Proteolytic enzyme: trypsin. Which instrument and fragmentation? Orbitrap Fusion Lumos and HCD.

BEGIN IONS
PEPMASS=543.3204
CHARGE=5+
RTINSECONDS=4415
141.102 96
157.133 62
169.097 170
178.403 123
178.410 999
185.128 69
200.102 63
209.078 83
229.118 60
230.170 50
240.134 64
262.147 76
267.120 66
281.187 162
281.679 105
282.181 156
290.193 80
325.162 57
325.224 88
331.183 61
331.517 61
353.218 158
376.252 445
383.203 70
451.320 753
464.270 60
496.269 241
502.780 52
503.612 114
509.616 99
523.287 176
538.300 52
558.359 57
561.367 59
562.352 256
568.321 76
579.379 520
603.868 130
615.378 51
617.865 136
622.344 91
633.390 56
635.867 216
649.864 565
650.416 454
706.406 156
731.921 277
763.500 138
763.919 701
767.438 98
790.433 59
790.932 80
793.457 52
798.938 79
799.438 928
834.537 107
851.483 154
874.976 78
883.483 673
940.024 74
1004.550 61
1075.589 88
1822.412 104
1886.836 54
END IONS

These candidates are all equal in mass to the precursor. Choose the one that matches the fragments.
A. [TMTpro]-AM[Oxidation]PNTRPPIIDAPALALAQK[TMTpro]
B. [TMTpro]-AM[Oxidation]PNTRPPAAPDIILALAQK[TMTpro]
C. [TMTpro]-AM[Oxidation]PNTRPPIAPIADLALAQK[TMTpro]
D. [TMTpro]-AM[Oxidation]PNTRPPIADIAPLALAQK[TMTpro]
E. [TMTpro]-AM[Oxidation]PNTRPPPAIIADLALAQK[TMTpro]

Best fit: A

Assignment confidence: high, 99%
Identified fragments: {"141.102": "internal AP-28", "157.133": "internal AL-28", "169.097": "internal AP", "185.128": "internal AL", "200.102": "internal AQ", "229.118": "internal ID", "240.134": "internal APA", "281.679": "y2-17(2+)", "282.181": "internal PAL", "290.193": "y2(2+)", "353.218": "internal APAL", "376.252": "b1", "451.320": "y1", "496.269": "b6(2+)", "523.287": "b2", "558.359": "y8(2+)", "561.367": "y2-18", "562.352": "y2-17", "579.379": "y2", "633.390": "y3-17", "649.864": "b9(2+)", "650.416": "y3", "706.406": "b10(2+)", "763.500": "y4", "763.919": "b11(2+)", "790.433": "b12-18(2+)", "790.932": "b12-17(2+)", "799.438": "b12(2+)", "834.537": "y5", "874.976": "b14-17(2+)", "883.483": "b14(2+)", "940.024": "b15(2+)"}